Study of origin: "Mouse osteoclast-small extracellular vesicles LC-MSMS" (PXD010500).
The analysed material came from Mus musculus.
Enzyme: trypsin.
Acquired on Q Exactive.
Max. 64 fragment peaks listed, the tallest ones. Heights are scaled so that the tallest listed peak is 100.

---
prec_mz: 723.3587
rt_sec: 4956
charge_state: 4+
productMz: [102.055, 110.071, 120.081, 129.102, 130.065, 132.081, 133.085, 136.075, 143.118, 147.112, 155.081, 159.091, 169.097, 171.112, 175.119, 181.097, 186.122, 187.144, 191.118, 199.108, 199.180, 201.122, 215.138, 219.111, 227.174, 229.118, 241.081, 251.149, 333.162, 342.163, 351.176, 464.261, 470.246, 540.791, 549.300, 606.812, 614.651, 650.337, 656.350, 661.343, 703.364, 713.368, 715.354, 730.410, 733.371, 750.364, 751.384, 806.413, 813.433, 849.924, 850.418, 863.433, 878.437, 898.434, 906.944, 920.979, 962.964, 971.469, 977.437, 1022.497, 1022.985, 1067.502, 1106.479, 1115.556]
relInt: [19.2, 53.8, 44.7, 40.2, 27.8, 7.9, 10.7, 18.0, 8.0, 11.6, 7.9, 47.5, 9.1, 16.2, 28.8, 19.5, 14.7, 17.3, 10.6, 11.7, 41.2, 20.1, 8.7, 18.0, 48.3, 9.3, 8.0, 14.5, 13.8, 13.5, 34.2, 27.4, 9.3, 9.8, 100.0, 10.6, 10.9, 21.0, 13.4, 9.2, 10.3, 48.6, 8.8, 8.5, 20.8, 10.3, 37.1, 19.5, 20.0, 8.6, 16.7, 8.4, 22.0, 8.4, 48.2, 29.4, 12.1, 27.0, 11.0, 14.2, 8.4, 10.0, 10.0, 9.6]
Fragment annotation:
mz,ion
175.12,y1 +R
470.25,y4 +GHT
813.43,y7 +PFV
549.30,y9++ +QR
606.81,y10++ +D
656.35,y11++ +V
713.37,y12++ +N
806.41,y13++ +W
849.92,y14++ +S
878.44,y15++ +G
906.94,y16++ +G
971.47,y17++ +E
351.18,b3 +NVH
464.26,b4 +L
650.34,b5 +W
751.38,b6 +T
540.79,y9-NH3++
898.43,y16-NH3++
962.96,y17-NH3++
333.16,b3-H2O
733.37,b6-H2O
186.12,a2
171.11,internal-TP-CO
181.10,internal-TP-H2O
199.11,internal-TP
251.15,internal-HL
102.06,imm(E)
110.07,imm(H)
120.08,imm(F)
159.09,imm(W)
850.42,y14++ isotope
Proposed sequence: NVHLWTPTEGGSWNVDQRPFVGHTR, probability 99%
Monoisotopic mass: 2889.4059 Da | Precursor mass error: -0.1 ppm | Explained intensity: 62% | Bonds covered: 16 of 24 | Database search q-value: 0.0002 | From protein: Glutamate-rich WD repeat-containing protein 1 (Grwd1, Q810D6) | Position in protein: 238-262 | Organism: Mus musculus